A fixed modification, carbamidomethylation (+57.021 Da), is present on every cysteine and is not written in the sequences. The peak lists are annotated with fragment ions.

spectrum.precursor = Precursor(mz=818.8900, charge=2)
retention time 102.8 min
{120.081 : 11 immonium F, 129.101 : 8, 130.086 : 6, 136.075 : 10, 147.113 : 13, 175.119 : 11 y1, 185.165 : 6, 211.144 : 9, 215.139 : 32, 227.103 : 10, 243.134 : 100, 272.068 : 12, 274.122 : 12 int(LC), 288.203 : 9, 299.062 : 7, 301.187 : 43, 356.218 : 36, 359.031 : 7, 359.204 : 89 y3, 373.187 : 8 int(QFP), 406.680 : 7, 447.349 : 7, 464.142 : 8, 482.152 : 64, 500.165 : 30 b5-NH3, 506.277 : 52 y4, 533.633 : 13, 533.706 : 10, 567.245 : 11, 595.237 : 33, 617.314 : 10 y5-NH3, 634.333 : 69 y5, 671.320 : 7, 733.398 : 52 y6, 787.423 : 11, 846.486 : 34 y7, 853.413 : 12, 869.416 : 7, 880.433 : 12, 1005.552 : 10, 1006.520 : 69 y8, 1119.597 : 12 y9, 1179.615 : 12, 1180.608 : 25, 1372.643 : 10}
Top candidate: QEDGSLCLVQFPSR at M+1 - 0.50; alternatively Q[Deamidated]EDGSLCLVQFPSR - 0.40
The extra dalton could be deamidation or an isotope peak.
From protein: Signal recognition particle 19 kDa protein (SRP19, P09132)
Residues: 88-101
Organism: Homo sapiens
Neutral mass: 1635.765 Da (M+1 peak)

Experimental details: Taxon: Homo sapiens. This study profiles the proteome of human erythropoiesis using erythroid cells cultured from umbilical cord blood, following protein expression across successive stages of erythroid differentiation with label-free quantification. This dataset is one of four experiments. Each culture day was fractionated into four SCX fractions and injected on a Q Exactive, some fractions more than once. Recorded for this sample: material: erythroid cells differentiated from umbilical cord blood; fraction: SCX fraction 2; method: label-free, Q Exactive. The digestion used trypsin. The technique used to fragment the peptides was HCD.